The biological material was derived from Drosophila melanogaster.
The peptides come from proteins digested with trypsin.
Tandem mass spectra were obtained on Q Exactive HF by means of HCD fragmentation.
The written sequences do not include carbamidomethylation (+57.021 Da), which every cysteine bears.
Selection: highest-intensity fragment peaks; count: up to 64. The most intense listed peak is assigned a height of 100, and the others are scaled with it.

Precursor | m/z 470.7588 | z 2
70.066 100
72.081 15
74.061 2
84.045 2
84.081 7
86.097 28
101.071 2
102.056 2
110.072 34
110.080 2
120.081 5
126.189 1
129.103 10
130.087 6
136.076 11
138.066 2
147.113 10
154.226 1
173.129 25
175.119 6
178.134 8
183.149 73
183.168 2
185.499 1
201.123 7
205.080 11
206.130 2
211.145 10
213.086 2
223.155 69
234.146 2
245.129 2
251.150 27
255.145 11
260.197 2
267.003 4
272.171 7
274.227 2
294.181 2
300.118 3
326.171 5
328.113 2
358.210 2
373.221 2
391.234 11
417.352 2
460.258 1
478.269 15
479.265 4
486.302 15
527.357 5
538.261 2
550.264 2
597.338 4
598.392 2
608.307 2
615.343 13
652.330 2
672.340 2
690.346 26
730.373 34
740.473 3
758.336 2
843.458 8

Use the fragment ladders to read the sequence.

The 2+ precursor at m/z 470.7588 corresponds to a neutral mass of 939.503 Da.

The y ladder begins at 19.018 (water plus a proton) and is read from the C-terminus:
y1 175.119: +156.101 = R
y2 272.171: +97.052 = P
y4 486.302: +214.131 = perhaps L/I + T (order unknown)
y5 615.343: +129.041 = E
y6 730.373: +115.030 = D
y7 843.458: +113.085 = L/I
The last y ion falls 97.05 short of MH+, which corresponds to P

From the N-terminus, the b series, with one proton (1.007) as its origin:
b2 211.145: +210.138 = perhaps L/I + P (order unknown)
b3 326.171: +115.026 = D

Combined: PLDE<214.131>PR. These steps give only the mass of each gap. L stands for leucine or isoleucine, which have the same mass.

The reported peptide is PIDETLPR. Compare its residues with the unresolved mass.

214.131 = TL (calculated 214.132)
The whole peptide comes to 939.503 Da, against 939.503 measured.

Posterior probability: 0.99
What each peak is: 70.07 immonium P; 74.06 immonium T; 84.05 immonium E-H2O; 86.10 immonium L/I; 102.06 immonium E; 175.12 y1; 183.15 a2; 211.15 b2; 255.15 y2-NH3; 272.17 y2; 326.17 b3; 486.30 y4; 597.34 y5-H2O; 615.34 y5; 730.37 y6; 843.46 y7